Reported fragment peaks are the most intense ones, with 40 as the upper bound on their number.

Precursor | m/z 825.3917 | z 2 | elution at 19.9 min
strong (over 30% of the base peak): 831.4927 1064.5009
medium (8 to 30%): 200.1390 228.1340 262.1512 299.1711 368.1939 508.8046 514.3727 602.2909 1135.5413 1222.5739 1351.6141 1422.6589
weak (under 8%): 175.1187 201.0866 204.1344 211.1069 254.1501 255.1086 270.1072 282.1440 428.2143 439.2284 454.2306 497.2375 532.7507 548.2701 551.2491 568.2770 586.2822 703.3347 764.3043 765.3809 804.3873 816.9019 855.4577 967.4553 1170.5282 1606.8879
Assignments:
  175.1187 y1 +R
  262.1512 y2 +S
  602.2909 y5 +PQD
  703.3347 y6 +T
  804.3873 y7 +T
  967.4553 y8 +Y
  1064.5009 y9 +P
  532.7507 y9^2
  1135.5413 y10 +A
  568.2770 y10^2
  1222.5739 y11 +S
  1351.6141 y12 +E
  1422.6589 y13 +A
  228.1340 b2 +NL
  299.1711 b3 +A
  428.2143 b4 +E
  586.2822 b6 +SA
  211.1069 b2-NH3
  282.1440 b3-NH3
  497.2375 b5-H2O
  200.1390 a2
  201.0866 int(AE)
Possible sequences:
* NLAESAPYTTPQDSR [high]
Modifications: none
Elemental formula: C69H108N20O27
Calculated mass: 1648.7693 Da
Error: -0.3 ppm
Matched intensity: 67%
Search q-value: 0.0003
Order taken from the database: N1-L2, P11-D13

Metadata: organism=Nicotiana benthamiana. Sample details: material: leaf. The proteins were cleaved with trypsin. Data were collected with HCD fragmentation on Q Exactive.